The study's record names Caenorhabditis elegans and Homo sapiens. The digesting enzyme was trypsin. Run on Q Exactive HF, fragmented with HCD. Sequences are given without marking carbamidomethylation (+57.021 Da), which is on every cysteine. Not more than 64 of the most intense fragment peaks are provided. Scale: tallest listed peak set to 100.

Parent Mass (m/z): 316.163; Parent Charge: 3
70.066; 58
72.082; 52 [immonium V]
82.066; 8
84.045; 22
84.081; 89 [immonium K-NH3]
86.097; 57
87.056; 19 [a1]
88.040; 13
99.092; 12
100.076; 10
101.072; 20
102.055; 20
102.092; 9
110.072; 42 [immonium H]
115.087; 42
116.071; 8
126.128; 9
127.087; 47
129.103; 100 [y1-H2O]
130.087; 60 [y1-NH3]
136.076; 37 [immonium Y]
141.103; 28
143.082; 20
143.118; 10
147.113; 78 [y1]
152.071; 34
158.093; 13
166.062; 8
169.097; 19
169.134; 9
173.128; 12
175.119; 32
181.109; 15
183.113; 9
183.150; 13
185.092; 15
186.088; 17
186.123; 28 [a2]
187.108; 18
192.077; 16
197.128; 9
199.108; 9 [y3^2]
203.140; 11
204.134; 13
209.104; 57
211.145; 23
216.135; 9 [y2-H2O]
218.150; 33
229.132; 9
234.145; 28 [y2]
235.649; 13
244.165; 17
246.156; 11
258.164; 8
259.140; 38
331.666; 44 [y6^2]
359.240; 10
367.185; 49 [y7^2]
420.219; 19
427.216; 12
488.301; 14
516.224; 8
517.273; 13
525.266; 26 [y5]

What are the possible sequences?
NVAHAGYSK - very strong, 99%